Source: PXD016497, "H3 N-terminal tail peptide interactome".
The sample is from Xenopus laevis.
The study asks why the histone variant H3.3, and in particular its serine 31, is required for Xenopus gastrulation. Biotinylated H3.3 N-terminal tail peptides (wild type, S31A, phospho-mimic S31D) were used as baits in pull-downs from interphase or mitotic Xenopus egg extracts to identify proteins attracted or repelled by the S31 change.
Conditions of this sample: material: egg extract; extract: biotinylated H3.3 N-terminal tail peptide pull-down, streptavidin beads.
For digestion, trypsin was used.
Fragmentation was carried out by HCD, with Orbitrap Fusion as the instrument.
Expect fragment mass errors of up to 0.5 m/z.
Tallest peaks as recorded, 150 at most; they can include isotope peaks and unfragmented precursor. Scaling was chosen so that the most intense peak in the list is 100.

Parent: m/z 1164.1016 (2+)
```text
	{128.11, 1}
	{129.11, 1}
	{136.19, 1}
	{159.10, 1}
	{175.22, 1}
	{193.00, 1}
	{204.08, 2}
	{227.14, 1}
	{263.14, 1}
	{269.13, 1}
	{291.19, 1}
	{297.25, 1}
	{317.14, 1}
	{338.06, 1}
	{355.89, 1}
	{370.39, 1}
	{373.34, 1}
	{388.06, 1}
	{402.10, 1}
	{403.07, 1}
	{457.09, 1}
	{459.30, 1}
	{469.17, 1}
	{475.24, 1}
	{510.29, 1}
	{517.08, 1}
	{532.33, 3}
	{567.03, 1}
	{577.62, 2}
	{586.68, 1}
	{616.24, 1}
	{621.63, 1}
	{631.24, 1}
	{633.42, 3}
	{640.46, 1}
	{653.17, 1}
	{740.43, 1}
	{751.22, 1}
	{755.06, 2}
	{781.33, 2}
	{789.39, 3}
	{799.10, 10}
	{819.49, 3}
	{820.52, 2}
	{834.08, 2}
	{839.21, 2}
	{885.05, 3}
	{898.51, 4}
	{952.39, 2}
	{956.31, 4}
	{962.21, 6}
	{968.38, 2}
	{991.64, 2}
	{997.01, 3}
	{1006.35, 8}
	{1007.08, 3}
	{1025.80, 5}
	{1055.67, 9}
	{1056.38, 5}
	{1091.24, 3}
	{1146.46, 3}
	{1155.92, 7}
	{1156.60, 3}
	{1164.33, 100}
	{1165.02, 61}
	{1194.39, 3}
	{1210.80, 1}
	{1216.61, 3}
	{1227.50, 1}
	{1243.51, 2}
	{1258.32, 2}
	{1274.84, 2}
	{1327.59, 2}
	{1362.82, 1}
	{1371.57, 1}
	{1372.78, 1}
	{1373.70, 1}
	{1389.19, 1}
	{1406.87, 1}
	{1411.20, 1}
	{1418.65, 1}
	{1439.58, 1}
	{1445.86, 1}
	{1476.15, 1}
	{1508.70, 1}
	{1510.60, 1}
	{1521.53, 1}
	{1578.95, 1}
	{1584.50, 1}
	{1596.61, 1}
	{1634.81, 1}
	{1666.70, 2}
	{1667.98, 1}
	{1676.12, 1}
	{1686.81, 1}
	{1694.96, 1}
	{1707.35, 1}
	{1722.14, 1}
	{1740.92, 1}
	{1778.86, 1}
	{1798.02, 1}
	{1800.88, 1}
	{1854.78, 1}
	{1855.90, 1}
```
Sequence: (ac)-SGQSITDRITAAQHSVTGSAVAK (secure)
Theoretical neutral mass: 2326.1877 Da
Mass error: +0.4 ppm
Matched intensity: 16%
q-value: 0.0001
Observed mass: 2326.189 Da
Peak annotations: y1-H2O+ 129.11; a2+ 159.10; b3-H2O+ 297.25; y3+ 317.14; b4+ 402.10; y5+ 475.24; y6+ 532.33; b6+ 616.24; y7+ 633.42; b14++ 755.06; y16++ 799.10; y9+ 819.49; y9+ iso1 820.52; b17++ 898.51; y20++ 1007.08; b21++ 1055.67; b22++ 1091.24; b12+ 1243.51; y14+ 1327.59; b13+ 1371.57; b14+ 1508.70; b16+ 1694.96; b17-NH3+ 1778.86